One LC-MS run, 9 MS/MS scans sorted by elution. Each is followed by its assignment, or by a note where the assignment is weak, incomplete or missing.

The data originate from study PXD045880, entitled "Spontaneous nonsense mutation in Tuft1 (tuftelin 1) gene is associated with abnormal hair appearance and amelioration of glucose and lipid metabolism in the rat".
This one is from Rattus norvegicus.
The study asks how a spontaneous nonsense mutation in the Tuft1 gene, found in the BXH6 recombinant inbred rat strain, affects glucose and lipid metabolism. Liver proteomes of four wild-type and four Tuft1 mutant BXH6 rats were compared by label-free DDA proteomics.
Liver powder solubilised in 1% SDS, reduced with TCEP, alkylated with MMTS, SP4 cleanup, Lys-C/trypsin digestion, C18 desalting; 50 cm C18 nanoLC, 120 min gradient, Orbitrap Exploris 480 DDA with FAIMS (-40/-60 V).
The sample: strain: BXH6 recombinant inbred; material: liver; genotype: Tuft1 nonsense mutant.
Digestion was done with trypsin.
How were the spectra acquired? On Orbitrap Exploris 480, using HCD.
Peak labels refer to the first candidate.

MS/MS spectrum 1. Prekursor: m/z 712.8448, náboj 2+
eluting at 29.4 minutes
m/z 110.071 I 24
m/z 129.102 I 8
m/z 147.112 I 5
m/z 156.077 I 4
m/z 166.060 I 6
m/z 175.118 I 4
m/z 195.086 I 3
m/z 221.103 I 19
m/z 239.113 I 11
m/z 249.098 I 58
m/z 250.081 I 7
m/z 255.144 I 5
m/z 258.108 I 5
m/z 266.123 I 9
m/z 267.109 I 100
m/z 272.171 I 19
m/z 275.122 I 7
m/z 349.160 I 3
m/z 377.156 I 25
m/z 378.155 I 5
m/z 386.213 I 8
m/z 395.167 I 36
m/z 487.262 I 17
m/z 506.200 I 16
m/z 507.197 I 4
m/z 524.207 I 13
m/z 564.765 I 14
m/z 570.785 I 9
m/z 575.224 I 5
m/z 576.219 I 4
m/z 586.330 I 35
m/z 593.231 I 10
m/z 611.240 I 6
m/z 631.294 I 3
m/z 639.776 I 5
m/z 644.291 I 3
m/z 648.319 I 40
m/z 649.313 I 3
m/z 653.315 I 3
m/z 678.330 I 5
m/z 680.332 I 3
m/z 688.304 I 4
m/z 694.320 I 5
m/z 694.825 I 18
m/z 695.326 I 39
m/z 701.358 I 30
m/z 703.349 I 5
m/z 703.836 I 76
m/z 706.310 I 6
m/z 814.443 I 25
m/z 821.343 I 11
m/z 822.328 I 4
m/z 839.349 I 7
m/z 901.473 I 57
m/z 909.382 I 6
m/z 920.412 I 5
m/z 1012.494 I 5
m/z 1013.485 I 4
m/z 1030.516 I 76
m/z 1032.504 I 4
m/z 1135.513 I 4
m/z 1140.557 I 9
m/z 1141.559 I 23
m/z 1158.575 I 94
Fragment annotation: 110.071 -> immonium H; 175.118 -> y1; 239.113 -> a2; 249.098 -> b2-H2O; 255.144 -> y2-NH3; 258.108 -> internal-QE; 266.123 -> internal-HQ; 267.109 -> b2; 272.171 -> y2; 377.156 -> b3-H2O; 386.213 -> y3; 395.167 -> b3; 487.262 -> y4; 506.200 -> b4-H2O; 524.207 -> b4; 570.785 -> y10-H2O++; 586.330 -> y5; 593.231 -> b5-H2O; 611.240 -> b5; 648.319 -> y11++; 701.358 -> y6; 703.836 -> prec-H2O++; 706.310 -> b6-H2O; 814.443 -> y7; 821.343 -> b7-H2O; 822.328 -> b7-NH3; 839.349 -> b7; 901.473 -> y8; 920.412 -> b8-H2O; 1013.485 -> y9-NH3; 1030.516 -> y9; 1140.557 -> y10-H2O; 1158.575 -> y10
Top hit: EHQESLDVTNPR
Estimated probability: 99%
Runners-up: none found

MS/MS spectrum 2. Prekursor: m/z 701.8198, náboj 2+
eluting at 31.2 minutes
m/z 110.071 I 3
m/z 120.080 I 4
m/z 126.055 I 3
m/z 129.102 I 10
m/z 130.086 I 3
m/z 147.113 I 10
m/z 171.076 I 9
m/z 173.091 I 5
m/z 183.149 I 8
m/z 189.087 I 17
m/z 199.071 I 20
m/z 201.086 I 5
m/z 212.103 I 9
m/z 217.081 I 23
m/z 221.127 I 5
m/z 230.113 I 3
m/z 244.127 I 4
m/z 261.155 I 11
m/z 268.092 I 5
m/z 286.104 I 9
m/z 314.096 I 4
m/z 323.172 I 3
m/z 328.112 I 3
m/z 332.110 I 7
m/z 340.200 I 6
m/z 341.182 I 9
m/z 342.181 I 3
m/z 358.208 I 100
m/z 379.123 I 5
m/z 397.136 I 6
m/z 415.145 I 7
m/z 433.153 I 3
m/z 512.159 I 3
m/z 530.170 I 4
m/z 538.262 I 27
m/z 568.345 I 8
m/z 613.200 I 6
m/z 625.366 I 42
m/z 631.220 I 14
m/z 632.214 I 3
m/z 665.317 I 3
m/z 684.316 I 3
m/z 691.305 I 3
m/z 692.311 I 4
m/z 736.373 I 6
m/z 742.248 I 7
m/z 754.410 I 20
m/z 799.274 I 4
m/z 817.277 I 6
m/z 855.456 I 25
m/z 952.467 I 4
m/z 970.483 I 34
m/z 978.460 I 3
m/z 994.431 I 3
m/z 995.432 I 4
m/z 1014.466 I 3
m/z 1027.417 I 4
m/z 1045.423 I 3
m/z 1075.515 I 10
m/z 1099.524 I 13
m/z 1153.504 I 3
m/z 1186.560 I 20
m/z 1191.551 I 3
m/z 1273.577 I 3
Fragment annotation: 129.102 -> y1-H2O; 130.086 -> y1-NH3; 147.113 -> y1; 189.087 -> a2; 199.071 -> b2-H2O; 212.103 -> internal-PN; 217.081 -> b2; 244.127 -> y2-NH3; 261.155 -> y2; 286.104 -> b3-H2O; 314.096 -> internal-SED-H2O; 332.110 -> internal-SED; 340.200 -> y3-H2O; 341.182 -> y3-NH3; 358.208 -> y3; 415.145 -> b4-H2O; 433.153 -> b4; 530.170 -> b5-H2O; 568.345 -> y5; 625.366 -> y6; 631.220 -> b6-H2O; 754.410 -> y7; 817.277 -> b8-H2O; 855.456 -> y8; 952.467 -> y9-H2O; 970.483 -> y9; 1027.417 -> b10-H2O; 1045.423 -> b10; 1099.524 -> y10; 1186.560 -> y11
Top hit: ESSEDTEGPLPNK
Estimated probability: 99%
Runners-up: none found

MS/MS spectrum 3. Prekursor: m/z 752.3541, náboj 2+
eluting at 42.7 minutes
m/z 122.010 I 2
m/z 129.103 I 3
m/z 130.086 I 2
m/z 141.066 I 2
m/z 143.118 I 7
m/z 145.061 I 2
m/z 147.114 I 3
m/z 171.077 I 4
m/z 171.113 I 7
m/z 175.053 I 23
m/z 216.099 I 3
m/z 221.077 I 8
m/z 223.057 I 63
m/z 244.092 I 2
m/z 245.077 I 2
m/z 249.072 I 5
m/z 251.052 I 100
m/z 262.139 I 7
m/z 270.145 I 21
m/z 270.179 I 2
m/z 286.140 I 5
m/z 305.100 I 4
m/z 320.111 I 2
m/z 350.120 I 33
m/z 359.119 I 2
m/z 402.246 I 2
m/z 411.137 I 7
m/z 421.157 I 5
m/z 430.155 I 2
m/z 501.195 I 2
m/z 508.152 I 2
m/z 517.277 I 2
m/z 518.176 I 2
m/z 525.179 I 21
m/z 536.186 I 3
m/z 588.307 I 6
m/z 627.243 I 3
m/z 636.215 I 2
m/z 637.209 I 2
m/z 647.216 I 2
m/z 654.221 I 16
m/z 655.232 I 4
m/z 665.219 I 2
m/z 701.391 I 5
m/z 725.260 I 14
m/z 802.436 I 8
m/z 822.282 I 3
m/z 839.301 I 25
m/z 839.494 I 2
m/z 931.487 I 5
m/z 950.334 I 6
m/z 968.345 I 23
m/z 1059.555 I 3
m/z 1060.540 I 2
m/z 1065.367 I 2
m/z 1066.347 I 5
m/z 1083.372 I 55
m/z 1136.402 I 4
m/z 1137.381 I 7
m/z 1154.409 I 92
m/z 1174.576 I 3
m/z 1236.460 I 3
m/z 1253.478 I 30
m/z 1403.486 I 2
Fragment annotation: 145.061 -> b2; 216.099 -> b3; 402.246 -> y3; 517.277 -> y4; 588.307 -> y5; 701.391 -> y6; 802.436 -> y7; 931.487 -> y8; 1059.555 -> y9; 1174.576 -> y10
Top hit: SGANDQETLADNIR
Estimated probability: 90%
Runners-up: none found
Probably co-isolated: TC(+45.99)VADENAENC(+45.99)DK, charge 2, m/z 752.27; its peaks: 147.114 -> y1; 251.052 -> b2; 262.139 -> y2; 350.120 -> b3; 411.137 -> y3; 421.157 -> b4; 525.179 -> y4; 536.186 -> b5; 654.221 -> y5; 725.260 -> y6; 839.301 -> y7; 968.345 -> y8; 1083.372 -> y9; 1154.409 -> y10; 1253.478 -> y11

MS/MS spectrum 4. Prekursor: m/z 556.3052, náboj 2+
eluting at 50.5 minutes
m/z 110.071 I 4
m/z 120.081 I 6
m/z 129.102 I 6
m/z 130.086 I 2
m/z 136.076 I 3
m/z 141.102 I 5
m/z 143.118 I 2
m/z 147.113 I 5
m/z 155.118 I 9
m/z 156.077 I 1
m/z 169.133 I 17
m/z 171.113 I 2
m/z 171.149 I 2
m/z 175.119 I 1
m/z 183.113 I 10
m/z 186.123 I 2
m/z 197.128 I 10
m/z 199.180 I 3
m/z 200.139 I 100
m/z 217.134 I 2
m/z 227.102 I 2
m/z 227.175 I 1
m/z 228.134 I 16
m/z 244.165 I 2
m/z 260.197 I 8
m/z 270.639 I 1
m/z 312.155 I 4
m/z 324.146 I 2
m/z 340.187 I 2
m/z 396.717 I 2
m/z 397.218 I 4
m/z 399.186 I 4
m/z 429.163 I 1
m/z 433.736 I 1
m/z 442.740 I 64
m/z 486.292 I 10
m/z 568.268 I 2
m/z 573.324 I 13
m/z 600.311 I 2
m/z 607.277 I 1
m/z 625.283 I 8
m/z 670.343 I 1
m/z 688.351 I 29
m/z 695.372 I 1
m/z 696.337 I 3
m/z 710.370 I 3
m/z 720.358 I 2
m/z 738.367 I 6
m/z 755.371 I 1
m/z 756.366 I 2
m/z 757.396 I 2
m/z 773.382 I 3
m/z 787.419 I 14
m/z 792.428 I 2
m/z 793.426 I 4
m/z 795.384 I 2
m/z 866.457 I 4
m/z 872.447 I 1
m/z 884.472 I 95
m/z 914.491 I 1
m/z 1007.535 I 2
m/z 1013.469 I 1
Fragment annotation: 129.102 -> y1-H2O; 130.086 -> y1-NH3; 147.113 -> y1; 169.133 -> internal-PV-CO; 197.128 -> internal-PV; 200.139 -> a2; 227.102 -> internal-PE; 228.134 -> b2; 260.197 -> y2; 312.155 -> internal-PVD; 340.187 -> internal-PEL; 399.186 -> internal-PVDS; 429.163 -> internal-DSPE; 433.736 -> y8-H2O++; 442.740 -> y8++; 486.292 -> y4; 573.324 -> y5; 625.283 -> internal-PVDSPE; 670.343 -> y6-H2O; 688.351 -> y6; 787.419 -> y7; 866.457 -> y8-H2O; 884.472 -> y8
Top hit: NIPVDSPELK
Estimated probability: 99%
Runners-up: none found

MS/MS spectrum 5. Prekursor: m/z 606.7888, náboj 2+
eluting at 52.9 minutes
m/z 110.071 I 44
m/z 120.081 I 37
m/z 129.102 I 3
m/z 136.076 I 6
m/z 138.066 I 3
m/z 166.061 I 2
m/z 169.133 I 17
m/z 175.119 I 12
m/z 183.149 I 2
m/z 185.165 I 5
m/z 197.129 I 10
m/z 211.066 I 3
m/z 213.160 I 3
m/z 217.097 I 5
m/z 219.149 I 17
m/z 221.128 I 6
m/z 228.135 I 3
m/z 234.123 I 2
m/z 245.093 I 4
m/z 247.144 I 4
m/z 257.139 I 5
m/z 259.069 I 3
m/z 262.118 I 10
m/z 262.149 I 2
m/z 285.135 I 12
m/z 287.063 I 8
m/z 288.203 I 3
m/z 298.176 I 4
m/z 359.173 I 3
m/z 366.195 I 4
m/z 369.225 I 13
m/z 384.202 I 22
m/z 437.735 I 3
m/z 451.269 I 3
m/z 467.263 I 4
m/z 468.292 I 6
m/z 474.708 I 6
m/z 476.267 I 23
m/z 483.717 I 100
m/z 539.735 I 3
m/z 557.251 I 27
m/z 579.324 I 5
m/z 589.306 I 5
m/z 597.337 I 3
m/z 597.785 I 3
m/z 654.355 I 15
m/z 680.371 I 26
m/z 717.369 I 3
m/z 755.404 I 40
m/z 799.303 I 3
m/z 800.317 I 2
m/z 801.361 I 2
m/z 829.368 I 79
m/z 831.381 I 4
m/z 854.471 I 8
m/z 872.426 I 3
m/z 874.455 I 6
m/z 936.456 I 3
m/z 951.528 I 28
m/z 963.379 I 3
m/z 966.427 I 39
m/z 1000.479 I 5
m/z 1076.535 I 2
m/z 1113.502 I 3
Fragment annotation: 110.071 -> immonium H; 120.081 -> immonium F; 136.076 -> immonium Y; 175.119 -> y1; 219.149 -> a2; 247.144 -> b2; 257.139 -> internal-FH-CO; 259.069 -> internal-HC(+45.99)-CO; 285.135 -> internal-FH; 287.063 -> internal-HC(+45.99); 288.203 -> y2; 366.195 -> b3-H2O; 384.202 -> b3; 451.269 -> y3; 474.708 -> y7-H2O++; 483.717 -> y7++; 557.251 -> y8++; 579.324 -> y4; 597.785 -> prec-H2O++; 680.371 -> y5; 829.368 -> y6; 966.427 -> y7; 1113.502 -> y8
Top hit: VFHC(+45.99)TQYIR
Estimated probability: 99%
Runners-up: none found
Probably co-isolated: FNPVTGEVPPR, charge 2, m/z 606.82; its peaks: 262.118 -> b2; 359.173 -> b3; 369.225 -> y3; 468.292 -> y4; 597.337 -> y5; 654.355 -> y6; 755.404 -> y7; 854.471 -> y8; 951.528 -> y9

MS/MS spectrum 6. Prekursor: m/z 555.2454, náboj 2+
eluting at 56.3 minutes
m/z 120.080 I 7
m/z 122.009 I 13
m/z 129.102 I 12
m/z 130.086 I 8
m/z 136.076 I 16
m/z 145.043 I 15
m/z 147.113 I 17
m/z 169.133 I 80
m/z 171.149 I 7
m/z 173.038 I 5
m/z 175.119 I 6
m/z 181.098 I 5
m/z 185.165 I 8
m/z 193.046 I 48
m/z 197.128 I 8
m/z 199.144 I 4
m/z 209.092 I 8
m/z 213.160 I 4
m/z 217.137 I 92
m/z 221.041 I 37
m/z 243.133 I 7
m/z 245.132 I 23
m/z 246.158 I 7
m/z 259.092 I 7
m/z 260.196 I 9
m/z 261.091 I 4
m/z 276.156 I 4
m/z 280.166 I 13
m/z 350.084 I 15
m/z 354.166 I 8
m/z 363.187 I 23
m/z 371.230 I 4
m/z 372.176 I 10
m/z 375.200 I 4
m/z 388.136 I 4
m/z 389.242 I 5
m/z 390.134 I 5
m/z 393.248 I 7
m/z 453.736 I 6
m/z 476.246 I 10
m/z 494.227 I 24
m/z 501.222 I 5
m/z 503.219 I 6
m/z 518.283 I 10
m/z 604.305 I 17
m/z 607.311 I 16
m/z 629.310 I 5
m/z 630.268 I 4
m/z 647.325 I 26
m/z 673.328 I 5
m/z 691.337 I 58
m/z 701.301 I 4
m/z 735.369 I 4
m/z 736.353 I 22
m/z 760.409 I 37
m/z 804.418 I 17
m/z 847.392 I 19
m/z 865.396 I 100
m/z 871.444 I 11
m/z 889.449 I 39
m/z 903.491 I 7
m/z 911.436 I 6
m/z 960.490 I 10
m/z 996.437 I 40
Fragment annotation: 122.009 -> a1; 129.102 -> y1-H2O; 130.086 -> y1-NH3; 147.113 -> y1; 193.046 -> a2; 221.041 -> b2; 260.196 -> y2; 350.084 -> b3; 354.166 -> internal-ELE-H2O; 371.230 -> y3-H2O; 372.176 -> internal-ELE; 388.136 -> internal-EEE; 389.242 -> y3; 501.222 -> internal-ELEE; 518.283 -> y4; 629.310 -> y5-H2O; 647.325 -> y5; 760.409 -> y6; 871.444 -> y7-H2O; 889.449 -> y7; 960.490 -> y8
Top hit: C(+45.99)AELEEELK
Estimated probability: 99%
Runners-up: none found

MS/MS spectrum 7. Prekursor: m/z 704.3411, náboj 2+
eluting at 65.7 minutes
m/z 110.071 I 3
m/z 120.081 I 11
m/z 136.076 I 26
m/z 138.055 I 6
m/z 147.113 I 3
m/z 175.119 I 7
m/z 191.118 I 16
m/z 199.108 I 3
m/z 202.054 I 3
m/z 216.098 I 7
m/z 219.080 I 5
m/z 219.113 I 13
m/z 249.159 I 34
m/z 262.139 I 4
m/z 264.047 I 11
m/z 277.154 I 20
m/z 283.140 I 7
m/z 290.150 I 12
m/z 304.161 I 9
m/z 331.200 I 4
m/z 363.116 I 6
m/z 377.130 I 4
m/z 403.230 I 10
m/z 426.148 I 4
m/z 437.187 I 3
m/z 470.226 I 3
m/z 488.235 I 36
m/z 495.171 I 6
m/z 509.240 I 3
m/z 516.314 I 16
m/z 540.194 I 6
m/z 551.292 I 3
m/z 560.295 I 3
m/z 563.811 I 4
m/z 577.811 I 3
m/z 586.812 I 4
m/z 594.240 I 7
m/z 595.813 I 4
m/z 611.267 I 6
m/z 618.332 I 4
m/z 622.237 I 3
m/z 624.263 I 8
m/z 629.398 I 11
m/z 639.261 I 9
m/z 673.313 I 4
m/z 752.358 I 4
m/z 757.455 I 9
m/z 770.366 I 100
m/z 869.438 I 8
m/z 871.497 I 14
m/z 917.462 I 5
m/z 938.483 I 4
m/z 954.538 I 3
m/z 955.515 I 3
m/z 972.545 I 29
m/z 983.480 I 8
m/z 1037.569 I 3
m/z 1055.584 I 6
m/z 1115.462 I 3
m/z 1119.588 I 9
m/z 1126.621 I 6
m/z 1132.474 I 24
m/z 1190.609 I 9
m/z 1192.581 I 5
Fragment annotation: 120.081 -> immonium F; 147.113 -> y1; 216.098 -> b2; 917.462 -> y9; 1192.581 -> y11
Top hit: SQFQDDDLAALGK
Estimated probability: 50%
Runners-up: something unlisted 50%
Probably co-isolated: AFAM(+15.99)TNQILVER, charge 2, m/z 704.87; its peaks: 175.119 -> y1; 219.113 -> b2; 290.150 -> b3; 304.161 -> y2; 403.230 -> y3; 437.187 -> b4; 516.314 -> y4; 629.398 -> y5; 757.455 -> y6; 871.497 -> y7; 972.545 -> y8; 1119.588 -> y9

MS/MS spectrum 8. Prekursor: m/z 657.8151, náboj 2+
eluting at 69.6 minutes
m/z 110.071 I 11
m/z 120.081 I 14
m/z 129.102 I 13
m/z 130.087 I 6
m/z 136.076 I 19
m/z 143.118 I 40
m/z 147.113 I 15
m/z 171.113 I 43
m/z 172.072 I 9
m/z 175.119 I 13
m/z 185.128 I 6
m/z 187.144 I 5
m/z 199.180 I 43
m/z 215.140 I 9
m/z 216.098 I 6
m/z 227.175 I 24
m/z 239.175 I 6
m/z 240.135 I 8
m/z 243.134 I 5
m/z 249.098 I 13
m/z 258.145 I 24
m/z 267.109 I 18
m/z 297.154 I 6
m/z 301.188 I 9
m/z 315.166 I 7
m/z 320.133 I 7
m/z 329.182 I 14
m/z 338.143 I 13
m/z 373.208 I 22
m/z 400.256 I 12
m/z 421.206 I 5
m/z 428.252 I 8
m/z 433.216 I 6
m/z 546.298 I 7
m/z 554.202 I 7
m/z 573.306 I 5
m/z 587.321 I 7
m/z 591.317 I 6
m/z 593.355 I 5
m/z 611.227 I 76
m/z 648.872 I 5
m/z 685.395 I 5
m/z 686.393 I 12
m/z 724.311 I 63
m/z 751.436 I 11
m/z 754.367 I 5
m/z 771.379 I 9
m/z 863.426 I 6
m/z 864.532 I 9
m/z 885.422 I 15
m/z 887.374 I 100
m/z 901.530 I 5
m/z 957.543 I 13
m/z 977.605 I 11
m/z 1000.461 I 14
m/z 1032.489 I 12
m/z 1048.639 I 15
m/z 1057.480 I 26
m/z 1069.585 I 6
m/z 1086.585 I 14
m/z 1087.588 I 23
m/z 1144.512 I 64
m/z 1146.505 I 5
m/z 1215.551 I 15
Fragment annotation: 136.076 -> immonium Y; 143.118 -> a2; 171.113 -> b2; 175.119 -> y1; 216.098 -> internal-ASG; 240.135 -> b3-H2O; 258.145 -> b3; 297.154 -> b4-H2O; 315.166 -> b4; 329.182 -> internal-ASGL; 400.256 -> a5; 421.206 -> internal-SGLY; 428.252 -> b5; 554.202 -> y4; 573.306 -> b6-H2O; 591.317 -> b6; 611.227 -> y5; 686.393 -> b7-H2O; 724.311 -> y6; 887.374 -> y7; 1000.461 -> y8; 1057.480 -> y9; 1144.512 -> y10; 1215.551 -> y11
Top hit: VASGLYLGTC(+45.99)ER
Estimated probability: 99%
Runners-up: none found

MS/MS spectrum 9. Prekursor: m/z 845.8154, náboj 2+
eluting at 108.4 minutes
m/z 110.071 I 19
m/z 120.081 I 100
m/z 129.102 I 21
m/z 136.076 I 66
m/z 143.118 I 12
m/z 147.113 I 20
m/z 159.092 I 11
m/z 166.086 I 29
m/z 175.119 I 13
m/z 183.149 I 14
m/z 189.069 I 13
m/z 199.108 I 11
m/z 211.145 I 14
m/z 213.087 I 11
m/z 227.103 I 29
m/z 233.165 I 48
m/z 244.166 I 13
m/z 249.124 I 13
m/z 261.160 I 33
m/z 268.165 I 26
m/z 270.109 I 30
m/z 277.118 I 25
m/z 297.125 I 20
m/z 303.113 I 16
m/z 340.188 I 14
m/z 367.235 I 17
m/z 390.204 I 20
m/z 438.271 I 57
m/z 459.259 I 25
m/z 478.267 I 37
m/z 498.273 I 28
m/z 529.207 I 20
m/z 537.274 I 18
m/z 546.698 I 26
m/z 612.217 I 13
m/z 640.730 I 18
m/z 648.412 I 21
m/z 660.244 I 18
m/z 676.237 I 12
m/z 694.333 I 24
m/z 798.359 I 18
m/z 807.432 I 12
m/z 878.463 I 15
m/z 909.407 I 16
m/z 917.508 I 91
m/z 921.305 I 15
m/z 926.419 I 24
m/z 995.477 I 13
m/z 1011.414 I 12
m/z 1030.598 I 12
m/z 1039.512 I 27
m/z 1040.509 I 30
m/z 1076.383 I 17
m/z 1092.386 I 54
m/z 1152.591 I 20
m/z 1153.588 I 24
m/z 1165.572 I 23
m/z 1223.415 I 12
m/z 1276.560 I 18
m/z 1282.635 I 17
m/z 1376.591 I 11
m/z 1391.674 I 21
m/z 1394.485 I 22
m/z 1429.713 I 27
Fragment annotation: 120.081 -> immonium F; 166.086 -> y1; 213.087 -> b2; 270.109 -> b3; 297.125 -> y2; 303.113 -> internal-GGGM; 529.207 -> b6; 660.244 -> b7; 1092.386 -> b13; 1223.415 -> b14; 1394.485 -> b17
Top hit: DPGMGAMGGM(+15.99)GGGMGGGMF
Estimated probability: 45%
Runners-up: DPGMGAM(+15.99)GGMGGGMGGGMF 35%; DPGMGAMGGMGGGM(+15.99)GGGMF 10%
Probably co-isolated: GIPLPTGDTSPEPELLPGDPLPPPK, charge 3, m/z 845.46; its peaks: 147.113 -> y1; 244.166 -> y2; 268.165 -> b3; 438.271 -> y4; 917.508 -> y9; 1165.572 -> b12